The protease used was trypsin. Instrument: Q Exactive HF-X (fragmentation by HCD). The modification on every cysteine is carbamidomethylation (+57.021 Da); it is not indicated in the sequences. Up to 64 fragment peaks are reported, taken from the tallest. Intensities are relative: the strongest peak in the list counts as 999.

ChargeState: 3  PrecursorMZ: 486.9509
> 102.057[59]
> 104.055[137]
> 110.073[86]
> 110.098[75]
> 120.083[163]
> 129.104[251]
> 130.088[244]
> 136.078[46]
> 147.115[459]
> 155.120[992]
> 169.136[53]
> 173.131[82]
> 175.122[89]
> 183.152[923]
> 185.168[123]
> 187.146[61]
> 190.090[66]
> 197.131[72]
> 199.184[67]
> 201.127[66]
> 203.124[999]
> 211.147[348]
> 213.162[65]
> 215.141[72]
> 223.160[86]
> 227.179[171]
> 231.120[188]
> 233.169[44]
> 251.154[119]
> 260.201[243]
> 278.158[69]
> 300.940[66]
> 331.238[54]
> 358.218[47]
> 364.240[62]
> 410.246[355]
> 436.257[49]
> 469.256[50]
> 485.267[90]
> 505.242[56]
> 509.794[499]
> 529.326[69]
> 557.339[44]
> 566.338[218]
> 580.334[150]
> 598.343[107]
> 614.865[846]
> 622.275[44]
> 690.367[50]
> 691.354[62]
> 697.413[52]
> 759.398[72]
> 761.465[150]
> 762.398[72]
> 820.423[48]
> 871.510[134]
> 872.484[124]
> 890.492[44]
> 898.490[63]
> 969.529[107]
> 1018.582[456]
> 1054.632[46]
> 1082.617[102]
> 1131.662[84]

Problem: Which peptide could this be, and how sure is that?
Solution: VMPIFGTRPEAIK
Confidence: near certain
Other contenders: nothing close

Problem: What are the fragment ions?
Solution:
  147.115 y1
  260.201 y2
  331.238 y3
  557.339 y5
  871.510 y8
  436.257 y8++
  1018.582 y9
  509.794 y9++
  1131.662 y10
  566.338 y10++
  614.865 y11++
  410.246 y11+++
  231.120 b2
  129.104 y1-H2O
  130.088 y1-NH3
  203.124 a2
  183.152 int PI-CO
  211.147 int PI
  358.218 int PIF
  102.057 E immonium
  104.055 M immonium
  120.083 F immonium